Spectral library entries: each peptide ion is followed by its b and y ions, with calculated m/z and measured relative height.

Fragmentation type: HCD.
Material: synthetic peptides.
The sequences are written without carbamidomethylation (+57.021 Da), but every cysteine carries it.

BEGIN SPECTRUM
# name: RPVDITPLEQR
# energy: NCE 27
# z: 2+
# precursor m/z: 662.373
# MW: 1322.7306
175.119 <22> [y1]
254.161 <3> [b2]
303.178 <100> [y2]
353.230 <4> [b3]
446.766 <1> [b8^2+]
468.257 <82> [b4]
581.341 <5> [b5]
584.322 <5> [y10^2+]
642.357 <7> [y5]
682.388 <18> [b6]
743.405 <6> [y6]
856.489 <66> [y7]
892.525 <13> [b8]
971.516 <8> [y8]
1021.568 <68> [b9]
1070.584 <4> [y9]
1149.626 <11> [b10]
1167.637 <33> [y10]
END SPECTRUM

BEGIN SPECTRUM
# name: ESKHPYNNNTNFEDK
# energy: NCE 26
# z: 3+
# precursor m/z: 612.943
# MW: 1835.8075
147.113 <18> [y1]
217.082 <2> [b2]
262.140 <54> [y2]
345.177 <2> [b3]
371.680 <9> [b6^2+]
377.174 <7> [y6^2+]
391.182 <13> [y3]
428.701 <6> [b7^2+]
434.196 <2> [y7^2+]
482.236 <20> [b4]
485.723 <11> [b8^2+]
491.217 <5> [y8^2+]
538.251 <24> [y4]
542.744 <13> [b9^2+]
548.239 <9> [y9^2+]
579.289 <4> [b5]
593.268 <9> [b10^2+]
650.289 <5> [b11^2+]
652.294 <63> [y5]
678.297 <100> [y11^2+]
723.823 <3> [b12^2+]
742.352 <5> [b6]
746.826 <12> [y12^2+]
753.341 <72> [y6]
788.345 <11> [b13^2+]
810.874 <17> [y13^2+]
845.858 <14> [b14^2+]
854.390 <13> [y14^2+]
856.395 <5> [b7]
867.384 <32> [y7]
970.438 <2> [b8]
981.427 <15> [y8]
1095.470 <24> [y9]
1258.533 <2> [y10]
END SPECTRUM

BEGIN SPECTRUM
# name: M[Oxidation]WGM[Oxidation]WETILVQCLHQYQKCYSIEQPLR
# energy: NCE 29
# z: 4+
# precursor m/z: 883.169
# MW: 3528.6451
175.119 <73> [y1]
334.122 <100> [b2]
385.256 <30> [y3]
391.143 <50> [b3]
513.314 <31> [y4]
538.179 <34> [b4]
642.357 <71> [y5]
647.335 <22> [y10^2+]
821.747 <37> [y19^3+]
842.473 <82> [y7]
859.442 <39> [y20^3+]
925.454 <57> [y14^2+]
1005.536 <52> [y8]
1062.012 <35> [y16^2+]
1126.041 <51> [y17^2+]
1165.567 <59> [y9]
1175.575 <62> [y18^2+]
1232.117 <60> [y19^2+]
1288.659 <39> [y20^2+]
END SPECTRUM

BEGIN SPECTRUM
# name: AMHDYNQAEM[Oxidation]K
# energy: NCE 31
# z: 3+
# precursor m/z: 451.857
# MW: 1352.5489
147.113 <48> [y1]
228.089 <5> [b4^2+]
247.618 <8> [y4^2+]
294.148 <100> [y2]
340.144 <36> [b3]
366.642 <37> [b6^2+]
423.191 <53> [y3]
455.171 <97> [b4]
494.228 <100> [y4]
618.234 <68> [b5]
622.286 <15> [y5]
732.277 <40> [b6]
860.336 <10> [b7]
END SPECTRUM

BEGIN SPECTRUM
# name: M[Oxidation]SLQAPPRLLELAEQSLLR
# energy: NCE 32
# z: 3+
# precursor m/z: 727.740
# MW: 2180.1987
175.119 <6> [y1]
235.075 <28> [b2]
288.203 <2> [y2]
348.159 <23> [b3]
449.234 <1> [b8^2+]
476.217 <7> [b4]
488.319 <5> [y4]
505.776 <2> [b9^2+]
547.254 <6> [b5]
616.378 <10> [y5]
626.840 <3> [b11^2+]
683.382 <1> [b12^2+]
718.900 <1> [b13^2+]
720.930 <3> [y12^2+]
745.420 <11> [y6]
769.457 <7> [y13^2+]
816.457 <12> [y7]
817.983 <100> [y14^2+]
853.502 <74> [y15^2+]
917.531 <72> [y16^2+]
929.541 <7> [y8]
974.073 <27> [y17^2+]
1010.545 <1> [b9]
1017.589 <14> [y18^2+]
1058.584 <6> [y9]
1171.668 <2> [y10]
1252.672 <2> [b11]
1284.752 <2> [y11]
END SPECTRUM

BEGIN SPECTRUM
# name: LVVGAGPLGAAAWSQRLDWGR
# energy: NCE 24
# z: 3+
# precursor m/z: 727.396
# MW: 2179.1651
175.119 <1> [y1]
213.160 <62> [b2]
312.228 <11> [b3]
369.250 <5> [b4]
418.220 <10> [y3]
440.287 <8> [b5]
497.308 <6> [b6]
509.265 <1> [y8^2+]
533.247 <1> [y4]
602.305 <1> [y9^2+]
637.823 <1> [y10^2+]
673.342 <5> [y11^2+]
707.445 <1> [b8]
708.860 <5> [y12^2+]
737.371 <16> [y13^2+]
793.913 <3> [y14^2+]
842.439 <46> [y15^2+]
870.950 <64> [y16^2+]
906.469 <22> [y17^2+]
934.979 <96> [y18^2+]
984.514 <100> [y19^2+]
1034.048 <3> [y20^2+]
END SPECTRUM

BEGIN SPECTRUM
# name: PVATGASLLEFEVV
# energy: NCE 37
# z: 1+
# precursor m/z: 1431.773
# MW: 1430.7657
197.128 <100> [b2]
268.166 <94> [b3]
369.213 <38> [b4]
426.235 <30> [b5]
497.272 <37> [b6]
584.304 <37> [b7]
697.388 <14> [b8]
END SPECTRUM

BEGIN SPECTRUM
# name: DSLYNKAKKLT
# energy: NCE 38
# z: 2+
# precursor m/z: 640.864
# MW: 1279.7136
120.066 <20> [y1]
203.066 <100> [b2]
233.150 <43> [y2]
316.150 <64> [b3]
344.739 <2> [y6^2+]
361.245 <45> [y3]
401.761 <9> [y7^2+]
479.214 <13> [b4]
483.293 <18> [y8^2+]
489.340 <29> [y4]
524.793 <13> [b9^2+]
539.835 <8> [y9^2+]
560.377 <22> [y5]
581.335 <31> [b10^2+]
583.351 <7> [y10^2+]
593.257 <6> [b5]
688.472 <18> [y6]
721.352 <4> [b6]
792.389 <29> [b7]
802.515 <24> [y7]
920.484 <10> [b8]
965.578 <18> [y8]
1048.579 <6> [b9]
1078.662 <2> [y9]
END SPECTRUM

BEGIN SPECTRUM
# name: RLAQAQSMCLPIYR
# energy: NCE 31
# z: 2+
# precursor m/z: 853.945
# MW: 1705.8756
175.119 <100> [y1]
338.182 <17> [y2]
523.747 <15> [b9^2+]
548.319 <28> [y4]
580.289 <16> [b10^2+]
668.384 <15> [b6]
821.434 <33> [y6]
886.456 <16> [b8]
1039.506 <17> [y8]
1046.487 <25> [b9]
1159.571 <73> [b10]
1167.565 <15> [y9]
1238.602 <19> [y10]
1369.708 <19> [b12]
1437.698 <14> [y12]
1532.771 <46> [b13]
END SPECTRUM

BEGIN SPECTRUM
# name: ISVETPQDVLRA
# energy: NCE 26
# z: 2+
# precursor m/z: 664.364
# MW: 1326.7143
201.123 <16> [b2]
246.156 <5> [y2]
300.192 <4> [b3]
351.201 <1> [y6^2+]
359.240 <5> [y3]
399.727 <12> [y7^2+]
429.234 <12> [b4]
450.251 <10> [y8^2+]
458.309 <4> [y4]
514.772 <2> [y9^2+]
530.282 <8> [b5]
564.306 <10> [y10^2+]
573.336 <4> [y5]
607.822 <3> [y11^2+]
619.841 <2> [b11^2+]
627.335 <1> [b6]
701.394 <3> [y6]
755.393 <1> [b7]
798.447 <100> [y7]
870.420 <1> [b8]
899.495 <44> [y8]
969.489 <1> [b9]
1028.537 <39> [y9]
1082.573 <1> [b10]
1127.605 <14> [y10]
1214.638 <13> [y11]
END SPECTRUM

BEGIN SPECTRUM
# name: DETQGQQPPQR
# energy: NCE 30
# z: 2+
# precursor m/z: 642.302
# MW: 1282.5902
175.119 <6> [y1]
245.077 <23> [b2]
346.124 <9> [b3]
400.230 <12> [y3]
497.283 <100> [y4]
625.342 <10> [y5]
753.400 <11> [y6]
787.322 <14> [b7]
810.422 <47> [y7]
938.480 <11> [y8]
1039.528 <10> [y9]
END SPECTRUM

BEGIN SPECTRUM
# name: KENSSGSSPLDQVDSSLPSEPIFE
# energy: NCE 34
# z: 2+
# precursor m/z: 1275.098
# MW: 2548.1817
148.060 <5> [y1]
258.145 <2> [b2]
295.129 <80> [y2]
372.188 <3> [b3]
408.213 <5> [y3]
459.220 <1> [b4]
505.266 <100> [y4]
546.252 <3> [b5]
603.273 <3> [b6]
615.784 <4> [b12^2+]
634.308 <5> [y5]
665.318 <4> [b13^2+]
690.305 <7> [b7]
721.340 <1> [y6]
722.831 <3> [b14^2+]
766.347 <1> [b15^2+]
777.337 <18> [b8]
818.393 <38> [y7]
874.390 <1> [b9]
931.477 <4> [y8]
987.474 <8> [b10]
1071.495 <1> [b21^2+]
1102.501 <13> [b11]
1230.560 <5> [b12]
1329.628 <4> [b13]
1444.655 <2> [b14]
END SPECTRUM

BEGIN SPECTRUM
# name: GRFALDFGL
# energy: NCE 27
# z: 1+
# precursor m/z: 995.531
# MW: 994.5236
214.130 <4> [b2]
545.319 <5> [b5]
660.346 <100> [b6]
807.415 <4> [b7]
END SPECTRUM